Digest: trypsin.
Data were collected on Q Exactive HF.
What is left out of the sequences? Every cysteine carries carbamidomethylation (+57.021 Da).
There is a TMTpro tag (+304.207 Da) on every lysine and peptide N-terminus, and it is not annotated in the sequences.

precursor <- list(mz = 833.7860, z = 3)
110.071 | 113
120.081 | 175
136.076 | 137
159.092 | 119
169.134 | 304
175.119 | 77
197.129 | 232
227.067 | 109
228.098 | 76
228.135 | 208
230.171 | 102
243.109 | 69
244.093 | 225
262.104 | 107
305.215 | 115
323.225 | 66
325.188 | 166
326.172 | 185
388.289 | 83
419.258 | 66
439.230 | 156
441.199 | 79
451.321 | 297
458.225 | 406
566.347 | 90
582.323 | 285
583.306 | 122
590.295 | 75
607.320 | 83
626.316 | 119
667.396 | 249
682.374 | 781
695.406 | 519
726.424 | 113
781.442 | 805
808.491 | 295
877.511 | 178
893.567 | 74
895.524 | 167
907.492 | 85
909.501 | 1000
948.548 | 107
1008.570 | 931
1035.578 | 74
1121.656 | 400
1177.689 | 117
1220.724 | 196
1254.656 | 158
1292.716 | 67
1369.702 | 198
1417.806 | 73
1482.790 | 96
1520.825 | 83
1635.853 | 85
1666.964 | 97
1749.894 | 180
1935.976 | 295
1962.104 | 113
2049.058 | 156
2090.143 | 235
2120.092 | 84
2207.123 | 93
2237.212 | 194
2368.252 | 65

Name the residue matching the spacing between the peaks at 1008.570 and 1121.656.
The residue matching the gap of 113.086 is leucine or isoleucine (L/I), residue mass 113.084.

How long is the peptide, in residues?
Number of residues: 20.

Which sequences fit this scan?
DYVVQVIVSQPVQNPAPVEN
Conf.: 99%

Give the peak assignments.
136.076 imm(Y)
169.134 internal-PV-CO
197.129 internal-PV
228.135 internal-VQ
243.109 internal-QN
244.093 y2-H2O
262.104 y2
305.215 whole tag
325.188 internal-QPV
326.172 internal-PVE
439.230 internal-PVQN
441.199 y4-NH3
458.225 y4
583.306 b2
607.320 internal-PVQNPA
626.316 y6
682.374 b3
781.442 b4
909.501 b5
1008.570 b6
1121.656 b7
1220.724 b8
1417.806 b10-H2O

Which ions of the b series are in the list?
b2, b3, b4, b5, b6, b7 and b8.

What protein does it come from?
Ubiquitin domain containing 2 (Ubtd2, F1LVF9), residues 227 to 246.